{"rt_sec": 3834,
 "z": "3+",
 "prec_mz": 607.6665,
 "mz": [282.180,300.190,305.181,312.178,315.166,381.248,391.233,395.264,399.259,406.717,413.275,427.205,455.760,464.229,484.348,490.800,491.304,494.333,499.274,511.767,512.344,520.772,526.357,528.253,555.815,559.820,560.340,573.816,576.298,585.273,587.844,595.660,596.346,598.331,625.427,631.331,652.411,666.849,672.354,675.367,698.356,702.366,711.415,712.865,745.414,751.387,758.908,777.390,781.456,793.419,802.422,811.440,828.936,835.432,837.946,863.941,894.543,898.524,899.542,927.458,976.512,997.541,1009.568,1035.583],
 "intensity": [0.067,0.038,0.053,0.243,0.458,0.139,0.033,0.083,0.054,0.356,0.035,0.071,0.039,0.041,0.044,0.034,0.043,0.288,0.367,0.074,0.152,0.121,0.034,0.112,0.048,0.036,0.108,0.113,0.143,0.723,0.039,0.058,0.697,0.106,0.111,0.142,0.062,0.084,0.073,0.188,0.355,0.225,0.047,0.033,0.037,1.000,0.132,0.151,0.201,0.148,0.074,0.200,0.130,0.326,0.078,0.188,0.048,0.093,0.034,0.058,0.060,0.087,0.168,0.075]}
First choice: SVRLPVELDHDAAISAK, 99%
Calculated mass: 1819.9792 Da
Intensity explained: 27%
Bond coverage: 11 of 16
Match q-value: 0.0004
Precursor neutral mass: 1819.978 Da
Peak identities:
- 305.181: y3
- 391.233: b7²⁺
- 406.717: y8²⁺
- 464.229: y9²⁺
- 511.767: y10-H2O²⁺
- 520.772: y10²⁺
- 560.340: y6
- 573.816: b10²⁺
- 631.331: b11²⁺
- 652.411: b6
- 666.849: b12²⁺
- 675.367: y7
- 702.366: b13²⁺
- 758.908: b14²⁺
- 781.456: b7
- 793.419: b15-H2O²⁺
- 802.422: b15²⁺
- 828.936: b16-H2O²⁺
- 837.946: b16²⁺
- 894.543: b8
- 927.458: y9
- 1009.568: b9

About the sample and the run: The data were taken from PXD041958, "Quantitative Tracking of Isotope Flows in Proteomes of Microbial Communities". Sample conditions: organism: acid mine drainage microbial community; material: biofilm; time: time point 0; setting: laboratory bioreactor, 40 °C, aerobic. Protein digestion was performed with trypsin. Note that the data were acquired on LTQ Orbitrap Velos with CID fragmentation.